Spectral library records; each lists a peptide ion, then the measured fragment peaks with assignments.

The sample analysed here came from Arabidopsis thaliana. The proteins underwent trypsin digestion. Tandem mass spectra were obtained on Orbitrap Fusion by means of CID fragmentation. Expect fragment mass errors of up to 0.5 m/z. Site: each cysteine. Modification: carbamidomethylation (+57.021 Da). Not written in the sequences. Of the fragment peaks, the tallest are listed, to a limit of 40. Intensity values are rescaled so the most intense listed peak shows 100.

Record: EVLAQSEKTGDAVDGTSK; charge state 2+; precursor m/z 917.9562
m/z=375.20, rel_int=15, assignment=y4-NH3+;
m/z=507.35, rel_int=15, assignment=y5+;
m/z=530.20, rel_int=15;
m/z=606.11, rel_int=15, assignment=y6+;
m/z=678.35, rel_int=24;
m/z=703.41, rel_int=23;
m/z=747.13, rel_int=20, assignment=y15++;
m/z=785.47, rel_int=23;
m/z=786.64, rel_int=22;
m/z=792.03, rel_int=30, assignment=y8+;
m/z=793.37, rel_int=18;
m/z=795.09, rel_int=15;
m/z=803.73, rel_int=27;
m/z=804.38, rel_int=33, assignment=y16++;
m/z=845.48, rel_int=27;
m/z=849.18, rel_int=26, assignment=y9+;
m/z=850.45, rel_int=24;
m/z=852.38, rel_int=25;
m/z=853.89, rel_int=36, assignment=y17++;
m/z=861.20, rel_int=22;
m/z=861.84, rel_int=20;
m/z=877.77, rel_int=14;
m/z=883.43, rel_int=28;
m/z=883.78, rel_int=19;
m/z=900.40, rel_int=89;
m/z=901.28, rel_int=17;
m/z=908.82, rel_int=36;
m/z=909.24, rel_int=100, assignment=parent-H2O++;
m/z=909.76, rel_int=35;
m/z=951.15, rel_int=15;
m/z=1043.37, rel_int=14, assignment=b10+;
m/z=1078.68, rel_int=20, assignment=y11+;
m/z=1159.68, rel_int=26;
m/z=1208.70, rel_int=15;
m/z=1294.58, rel_int=33, assignment=y13+;
m/z=1295.85, rel_int=24;
m/z=1329.75, rel_int=24;
m/z=1425.89, rel_int=17;
m/z=1444.68, rel_int=16;
m/z=1601.66, rel_int=15, assignment=b16+
Estimated confidence: 99%

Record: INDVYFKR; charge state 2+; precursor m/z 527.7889
m/z=230.14, rel_int=7;
m/z=343.18, rel_int=27, assignment=b3+;
m/z=412.89, rel_int=9;
m/z=414.09, rel_int=57, assignment=y6++;
m/z=426.69, rel_int=12;
m/z=449.32, rel_int=7;
m/z=450.28, rel_int=16, assignment=y3+;
m/z=471.14, rel_int=55, assignment=y7++;
m/z=471.80, rel_int=14;
m/z=476.75, rel_int=6;
m/z=483.12, rel_int=8;
m/z=486.73, rel_int=6;
m/z=491.95, rel_int=6;
m/z=492.40, rel_int=7;
m/z=492.98, rel_int=7;
m/z=496.24, rel_int=8;
m/z=496.72, rel_int=7;
m/z=505.10, rel_int=17;
m/z=505.68, rel_int=9;
m/z=506.18, rel_int=13;
m/z=509.25, rel_int=6;
m/z=510.00, rel_int=56;
m/z=510.78, rel_int=12;
m/z=516.25, rel_int=11;
m/z=517.33, rel_int=8;
m/z=518.24, rel_int=55;
m/z=518.70, rel_int=100, assignment=parent-H2O++;
m/z=519.24, rel_int=78;
m/z=519.83, rel_int=7;
m/z=521.11, rel_int=7;
m/z=613.40, rel_int=57, assignment=y4+;
m/z=632.32, rel_int=6;
m/z=699.32, rel_int=7;
m/z=712.45, rel_int=23, assignment=y5+;
m/z=713.46, rel_int=8, assignment=y5+ isotope;
m/z=769.44, rel_int=22;
m/z=812.40, rel_int=7;
m/z=827.46, rel_int=51, assignment=y6+;
m/z=828.45, rel_int=10, assignment=y6+ isotope;
m/z=941.44, rel_int=11, assignment=y7+
Estimated confidence: 99%